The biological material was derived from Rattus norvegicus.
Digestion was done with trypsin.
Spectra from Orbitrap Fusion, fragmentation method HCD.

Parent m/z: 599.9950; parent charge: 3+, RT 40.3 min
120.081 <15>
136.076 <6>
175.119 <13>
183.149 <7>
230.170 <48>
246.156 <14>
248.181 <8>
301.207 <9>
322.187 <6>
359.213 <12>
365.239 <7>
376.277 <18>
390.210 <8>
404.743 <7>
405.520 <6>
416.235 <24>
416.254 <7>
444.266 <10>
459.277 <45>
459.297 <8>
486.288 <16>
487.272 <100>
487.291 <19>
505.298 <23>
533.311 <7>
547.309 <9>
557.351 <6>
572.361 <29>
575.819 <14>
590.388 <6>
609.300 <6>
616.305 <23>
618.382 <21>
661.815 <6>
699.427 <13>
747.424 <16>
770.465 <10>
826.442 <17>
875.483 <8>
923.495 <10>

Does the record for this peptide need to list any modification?
Yes. To report: a TMT 6/10/11-plex tag on the N-terminus.

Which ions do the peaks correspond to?
175.12: y1 +R, 390.21: y4 +ASG, 616.31: y6 +PE, 826.44: y8 +PL, 923.50: y9 +P, 301.21: b1 +[TMT6plex]-A, 505.30: b3 +FG, 618.38: b4 +L, 747.42: b5 +E, 875.48: b6 +Q, 487.29: b3-H2O, 590.39: a4, 120.08: immonium F, 230.17: tag ion

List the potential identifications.
* [TMT6plex]-AFGLEQPPLPEASGR, very strong